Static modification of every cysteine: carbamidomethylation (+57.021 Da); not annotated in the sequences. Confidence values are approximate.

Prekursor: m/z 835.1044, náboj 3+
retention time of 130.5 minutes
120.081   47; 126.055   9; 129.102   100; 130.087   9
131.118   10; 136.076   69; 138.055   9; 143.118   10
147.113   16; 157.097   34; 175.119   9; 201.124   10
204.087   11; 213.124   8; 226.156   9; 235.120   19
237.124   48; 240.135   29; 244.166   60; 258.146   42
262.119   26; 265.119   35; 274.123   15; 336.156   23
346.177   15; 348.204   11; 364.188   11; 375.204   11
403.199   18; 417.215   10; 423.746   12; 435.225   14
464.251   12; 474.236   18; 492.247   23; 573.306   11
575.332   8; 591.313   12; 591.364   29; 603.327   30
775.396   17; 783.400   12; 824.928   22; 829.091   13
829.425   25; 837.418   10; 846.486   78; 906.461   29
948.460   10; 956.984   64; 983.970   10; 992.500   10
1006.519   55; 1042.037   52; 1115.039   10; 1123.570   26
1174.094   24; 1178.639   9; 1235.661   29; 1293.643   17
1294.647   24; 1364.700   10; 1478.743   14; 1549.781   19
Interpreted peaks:
- 147.113: y1 +K
- 244.166: y2 +P
- 591.364: y5 +PHI
- 846.486: y8 +PSA
- 423.746: y8++
- 1178.639: y11 +GFQ
- 1235.661: y12 +G
- 1364.700: y13 +E
- 1478.743: y14 +N
- 1549.781: y15 +A
- 775.396: y15++
- 824.928: y16++ +V
- 906.461: y17++ +Y
- 956.984: y18++ +T
- 1006.519: y19++ +V
- 1042.037: y20++ +A
- 1123.570: y21++ +Y
- 1174.094: y22++ +T
- 157.097: b2 +GV
- 258.146: b3 +T
- 492.247: b5 +YA
- 591.313: b6 +V
- 130.087: y1-NH3
- 226.156: y2-H2O
- 240.135: b3-H2O
- 403.199: b4-H2O
- 474.236: b5-H2O
- 573.306: b6-H2O
- 837.418: b8-H2O
- 129.102: a2
- 464.251: a5
- 829.091: precursor-H2O+++
- 829.425: precursor-NH3+++
- 201.124: int VT
- 235.120: int PH
- 237.124: int TY-CO
- 262.119: int GGF
- 265.119: int TY
- 336.156: int TYA
- 346.177: int VTY-H2O
- 348.204: int PHI
- 364.188: int VTY
- 435.225: int VTYA
- 603.327: int PSAPHI
- 120.081: Imm-F
- 136.076: Imm-Y
Peptide call: GVTYAVTYVANEGGFQPSAPHIPK
Posterior probability: 99%
PTMs: none
Calculated monoisotopic mass: 2502.2543 Da
Matched intensity: 86%
Backbone bonds with an ion: 16 of 23
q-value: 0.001
Protein's organism: Bombyx mori
Cleavage: one end was not made by the enzyme
Residues the ladder does not order: G1-V2, G14-Q16, P17-A19, P20-I22

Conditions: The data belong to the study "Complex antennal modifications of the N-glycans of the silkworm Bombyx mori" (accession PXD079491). Sampled organism(s): Bombyx mori. Recorded for this sample: extract: HILIC glycopeptide enrichment, trypsin in-solution digest. Protease for the digest: trypsin. Instrument: Q Exactive HF, HCD.